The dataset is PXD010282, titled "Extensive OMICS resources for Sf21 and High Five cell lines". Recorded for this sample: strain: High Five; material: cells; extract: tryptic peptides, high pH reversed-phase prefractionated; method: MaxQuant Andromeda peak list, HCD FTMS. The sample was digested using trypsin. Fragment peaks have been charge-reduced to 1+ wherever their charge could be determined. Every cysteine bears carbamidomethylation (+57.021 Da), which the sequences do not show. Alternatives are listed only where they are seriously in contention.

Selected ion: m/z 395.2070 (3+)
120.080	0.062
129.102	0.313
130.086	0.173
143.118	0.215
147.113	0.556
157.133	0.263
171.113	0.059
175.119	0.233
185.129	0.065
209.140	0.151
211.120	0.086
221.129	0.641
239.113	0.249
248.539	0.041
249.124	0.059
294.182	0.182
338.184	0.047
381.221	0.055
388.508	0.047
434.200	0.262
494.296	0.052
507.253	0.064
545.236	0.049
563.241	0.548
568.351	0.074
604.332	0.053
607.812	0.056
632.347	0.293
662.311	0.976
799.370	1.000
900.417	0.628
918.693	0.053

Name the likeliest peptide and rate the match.
1) VAITHVESGDR 0.99

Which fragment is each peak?
799.37	y7
662.31	y6
900.42	y8
563.24	y5
157.13	internal AI-CO
434.20	y4
239.11	internal TH
175.12	y1
143.12	a2
211.12	internal TH-CO
185.13	internal AI
507.25	y9++
171.11	b2
545.24	y5-H2O
338.18	internal THV

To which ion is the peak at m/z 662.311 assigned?
m/z 662.311 represents y6, namely the last 6 residues (VESGDR), charge 1+.

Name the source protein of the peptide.
60S ribosomal protein L7a (LOC118262928, A0A2H1WFE5, Spodoptera frugiperda), residues 204 to 214 (other genes whose proteins hold it: 1).

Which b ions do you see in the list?
b2.

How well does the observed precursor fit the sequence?
From the calculated m/z, 395.2070, an error of -0.1 ppm follows.